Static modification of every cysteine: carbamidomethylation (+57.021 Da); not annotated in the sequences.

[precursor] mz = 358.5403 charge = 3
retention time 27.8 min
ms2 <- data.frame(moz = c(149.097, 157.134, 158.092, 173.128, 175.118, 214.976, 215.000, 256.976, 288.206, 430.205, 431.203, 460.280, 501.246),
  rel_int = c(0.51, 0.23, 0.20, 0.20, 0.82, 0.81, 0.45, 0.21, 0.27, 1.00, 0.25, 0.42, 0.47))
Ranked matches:
#1 SRADALTAIR | almost certain, 99%
Elemental formula: C44H80N16O15
Error: +0.2 ppm
Matched intensity: 54%
Bond coverage: 6 of 9
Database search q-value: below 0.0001
Protein's organism: Mycobacterium tuberculosis
Observed mass: 1072.599 Da
Peak labels: 430.205 -> b4, 175.118 -> y1, 501.246 -> b5, 460.280 -> y4, 288.206 -> y2, 158.092 -> b3²⁺

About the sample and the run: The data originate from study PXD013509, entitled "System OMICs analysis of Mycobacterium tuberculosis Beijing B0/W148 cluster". Species sampled: Mycobacterium tuberculosis. Peptides were generated by digestion with trypsin. Spectra from Q Exactive.